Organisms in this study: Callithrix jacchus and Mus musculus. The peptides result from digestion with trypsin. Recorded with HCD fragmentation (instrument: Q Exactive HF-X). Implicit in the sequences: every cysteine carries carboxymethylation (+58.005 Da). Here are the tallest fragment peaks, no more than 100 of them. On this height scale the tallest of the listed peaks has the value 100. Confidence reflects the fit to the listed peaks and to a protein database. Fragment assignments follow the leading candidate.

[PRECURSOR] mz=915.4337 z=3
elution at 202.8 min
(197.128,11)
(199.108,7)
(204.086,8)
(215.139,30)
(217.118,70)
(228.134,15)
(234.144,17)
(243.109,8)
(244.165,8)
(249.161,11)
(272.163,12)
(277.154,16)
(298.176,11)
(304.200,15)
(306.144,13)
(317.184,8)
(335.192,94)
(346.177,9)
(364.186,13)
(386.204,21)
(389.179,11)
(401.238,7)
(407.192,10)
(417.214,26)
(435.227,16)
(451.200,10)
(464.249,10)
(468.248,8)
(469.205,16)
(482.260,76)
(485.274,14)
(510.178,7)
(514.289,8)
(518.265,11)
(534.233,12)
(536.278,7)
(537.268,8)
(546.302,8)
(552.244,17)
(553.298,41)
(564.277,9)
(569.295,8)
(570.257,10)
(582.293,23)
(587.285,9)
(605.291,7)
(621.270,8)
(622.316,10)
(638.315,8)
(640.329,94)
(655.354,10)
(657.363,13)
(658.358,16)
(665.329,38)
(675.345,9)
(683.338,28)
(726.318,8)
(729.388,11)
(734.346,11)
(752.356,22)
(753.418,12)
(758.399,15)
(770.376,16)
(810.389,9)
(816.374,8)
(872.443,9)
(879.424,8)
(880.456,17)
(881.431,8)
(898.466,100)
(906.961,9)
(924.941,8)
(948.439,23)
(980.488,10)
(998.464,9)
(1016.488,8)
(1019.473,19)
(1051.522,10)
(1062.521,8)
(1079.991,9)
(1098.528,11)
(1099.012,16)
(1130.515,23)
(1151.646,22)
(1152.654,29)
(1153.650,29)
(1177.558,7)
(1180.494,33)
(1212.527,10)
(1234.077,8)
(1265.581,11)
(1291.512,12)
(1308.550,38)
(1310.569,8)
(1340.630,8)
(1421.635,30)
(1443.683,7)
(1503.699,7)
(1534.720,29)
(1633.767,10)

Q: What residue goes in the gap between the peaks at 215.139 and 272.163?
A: The spacing comes out at 57.024. That corresponds to glycine (G), residue mass 57.021.

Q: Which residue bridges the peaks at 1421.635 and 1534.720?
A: Observed difference: 113.085. Matching residue: leucine or isoleucine (L/I). Residue mass: 113.084.

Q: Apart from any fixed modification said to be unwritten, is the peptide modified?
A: The answer is yes: oxidation on M8.

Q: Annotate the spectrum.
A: 546.30 = y4; 675.35 = y5 +E; 948.44 = y8 +GSE; 1019.47 = y9 +A; 1180.49 = y10 +C; 1308.55 = y11 +Q; 1421.64 = y12 +I; 1534.72 = y13 +L; 881.43 = y15(2+) +QV; 924.94 = y16(2+) +S; 998.46 = y17(2+) +M[Oxidation]; 1079.99 = y18(2+) +Y; 1130.52 = y19(2+) +T; 1265.58 = y22(2+) +GNV; 215.14 = b2 +TL; 272.16 = b3 +G; 386.20 = b4 +N; 485.27 = b5 +V; 1291.51 = y11-NH3; 197.13 = b2-H2O; 468.25 = b5-NH3; 569.30 = b6-NH3; 244.17 = a3; 346.18 = internal VTY-H2O; 364.19 = internal VTY

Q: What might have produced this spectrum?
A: TLGNVTYM[Oxidation]SQVLIQCAGSEEKNER - 0.99

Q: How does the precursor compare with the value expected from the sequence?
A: Compared with the calculated m/z (915.4337), the error amounts to 0.0 ppm.

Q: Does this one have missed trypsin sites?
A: 1 altogether: after K21.

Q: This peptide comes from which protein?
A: Rho guanine nucleotide exchange factor 7 (ARHGEF7, F7CQS6, Callithrix jacchus), residues 455 to 478.